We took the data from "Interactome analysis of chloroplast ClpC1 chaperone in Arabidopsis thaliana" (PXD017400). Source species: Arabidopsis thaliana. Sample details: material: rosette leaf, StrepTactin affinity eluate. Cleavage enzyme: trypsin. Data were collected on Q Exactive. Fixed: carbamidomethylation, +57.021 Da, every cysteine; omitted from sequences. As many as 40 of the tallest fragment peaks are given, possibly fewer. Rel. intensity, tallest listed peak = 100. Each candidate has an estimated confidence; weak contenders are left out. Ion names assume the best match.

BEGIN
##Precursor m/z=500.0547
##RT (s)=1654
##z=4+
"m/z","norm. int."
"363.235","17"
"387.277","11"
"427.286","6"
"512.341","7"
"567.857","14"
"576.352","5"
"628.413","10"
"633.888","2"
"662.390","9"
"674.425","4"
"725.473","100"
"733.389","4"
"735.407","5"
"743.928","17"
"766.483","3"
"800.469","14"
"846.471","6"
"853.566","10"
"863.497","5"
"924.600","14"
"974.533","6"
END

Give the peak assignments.
387.277 -> y3, 628.413 -> y6, 725.473 -> y7, 363.235 -> y7++, 853.566 -> y8, 427.286 -> y8++, 924.600 -> y9, 512.341 -> y10++, 633.888 -> y12++, 662.390 -> y13++, 743.928 -> y14++, 800.469 -> y15++, 674.425 -> b6, 846.471 -> b8, 974.533 -> b9, 567.857 -> y11-NH3++, 735.407 -> y14-NH3++

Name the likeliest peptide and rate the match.
LGVKIYGDQVAKPGAIIVR (secure)

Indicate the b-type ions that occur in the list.
b6, b8 and b9.

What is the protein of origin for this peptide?
Large ribosomal subunit protein bL27c (RPL27, Q9FLN4), residues 78 to 96 (not unique: other genes encoding it, 5).

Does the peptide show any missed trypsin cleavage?
Missed cleavages: 1; C-terminal to K4.

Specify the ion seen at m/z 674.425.
At m/z 674.425 the ion is b6, which denotes the first 6 residues (LGVKIY), charge 1+.